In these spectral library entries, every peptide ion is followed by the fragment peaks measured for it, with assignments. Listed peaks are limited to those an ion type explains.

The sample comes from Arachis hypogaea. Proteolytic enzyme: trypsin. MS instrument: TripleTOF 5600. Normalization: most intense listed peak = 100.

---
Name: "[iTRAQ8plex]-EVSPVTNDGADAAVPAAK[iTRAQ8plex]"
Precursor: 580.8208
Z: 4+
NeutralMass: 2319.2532
m_z: [298.177,359.117,434.253,451.322,505.327,522.354,533.332,592.362,593.391,602.344,620.355,690.445,788.478,789.499,816.485,917.518,1186.594,1389.686]
ab: [6,10,80,30,11,57,37,7,40,44,90,100,6,10,49,14,9,9]
ann: ["internal PVT","internal DGAD","b1","y1","a2","y2","b2","a3","y3","b3-H2O","b3","y4","a5","y5","b5","b6","b9-NH3","b11"]
Estimated confidence: 99%

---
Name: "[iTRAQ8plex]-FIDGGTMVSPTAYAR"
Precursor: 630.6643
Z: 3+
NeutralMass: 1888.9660
m_z: [104.050,158.090,229.126,339.686,409.218,424.289,452.277,480.259,565.361,581.303,678.353,680.380,765.384,794.445,864.445,867.485,895.472,1008.513,1026.543]
ab: [19,26,17,17,29,18,100,26,23,31,54,41,68,38,33,18,27,20,25]
ann: ["M immonium","y1-NH3","y2-NH3","y6 2+","y3","a1","b1","y4","b2","y5","y6","b3","y7","b5","y8","a6","b6","b7-H2O","b7"]
Estimated confidence: 99%